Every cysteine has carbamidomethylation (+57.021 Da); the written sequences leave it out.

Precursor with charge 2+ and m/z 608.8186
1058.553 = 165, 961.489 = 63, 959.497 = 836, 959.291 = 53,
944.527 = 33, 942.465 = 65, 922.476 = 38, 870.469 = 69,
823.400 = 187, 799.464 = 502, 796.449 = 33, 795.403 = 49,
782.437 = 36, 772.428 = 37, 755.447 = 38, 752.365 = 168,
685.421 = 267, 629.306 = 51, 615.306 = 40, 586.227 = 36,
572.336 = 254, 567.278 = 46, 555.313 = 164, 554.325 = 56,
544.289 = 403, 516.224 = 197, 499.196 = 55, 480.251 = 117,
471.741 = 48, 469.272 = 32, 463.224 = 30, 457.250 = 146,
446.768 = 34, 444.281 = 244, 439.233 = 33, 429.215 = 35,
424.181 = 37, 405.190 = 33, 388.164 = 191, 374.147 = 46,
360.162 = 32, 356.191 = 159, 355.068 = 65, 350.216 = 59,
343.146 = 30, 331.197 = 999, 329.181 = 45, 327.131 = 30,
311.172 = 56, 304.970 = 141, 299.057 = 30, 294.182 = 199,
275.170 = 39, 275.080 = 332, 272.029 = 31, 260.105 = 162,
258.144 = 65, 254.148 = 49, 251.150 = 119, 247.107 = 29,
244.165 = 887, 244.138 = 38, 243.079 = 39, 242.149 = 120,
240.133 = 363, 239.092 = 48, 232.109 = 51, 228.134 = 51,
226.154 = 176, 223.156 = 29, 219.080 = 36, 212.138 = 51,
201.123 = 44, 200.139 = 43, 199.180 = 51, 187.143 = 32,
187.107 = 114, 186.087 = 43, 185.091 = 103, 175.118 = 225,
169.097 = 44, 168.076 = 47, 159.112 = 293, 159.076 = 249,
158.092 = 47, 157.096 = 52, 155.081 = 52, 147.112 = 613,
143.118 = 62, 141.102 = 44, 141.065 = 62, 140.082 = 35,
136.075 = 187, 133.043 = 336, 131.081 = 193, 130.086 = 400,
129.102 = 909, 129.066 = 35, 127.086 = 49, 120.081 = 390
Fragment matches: 147.11: y1 +K, 244.17: y2 +P, 331.20: y3 +S, 444.28: y4 +I, 572.34: y5 +Q, 685.42: y6 +L, 799.46: y7 +N, 959.50: y8 +C, 480.25: y8^2, 159.08: b2 +AS, 258.14: b3 +V, 129.10: y1-H2O, 130.09: y1-NH3, 226.15: y2-H2O, 554.33: y5-H2O, 555.31: y5-NH3, 782.44: y7-NH3, 942.47: y8-NH3, 471.74: y8-NH3^2, 141.07: b2-H2O, 240.13: b3-H2O, 131.08: a2, 157.10: int(SP-CO), 159.11: int(SV-CO), 169.10: int(SV-H2O), 185.09: int(SP), 187.11: int(SV), 200.14: int(NL-CO), 201.12: int(IS), 228.13: int(NL), 232.11: int(VC-CO), 242.15: int(LQ), 260.11: int(VC), 275.08: int(CN), 311.17: int(QIS-H2O), 329.18: int(QIS), 356.19: int(NLQ), 374.15: int(VCN), 388.16: int(CNL), 469.27: int(NLQI), 516.22: int(CNLQ), 133.04: imm C(cam)
Top candidate: ASVCNLQISPK
Probability correct: 99%
Explained intensity: 70%
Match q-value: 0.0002
Protein's organism: Mus musculus
Order taken from the database: A1-S2

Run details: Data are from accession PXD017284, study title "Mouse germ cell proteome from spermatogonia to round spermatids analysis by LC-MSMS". Origin (species): Mus musculus. Recorded for this sample: material: male germ cells; fraction: fraction 4. Peptides were generated by digestion with trypsin. Precursors were fragmented using HCD; instrument: Q Exactive HF.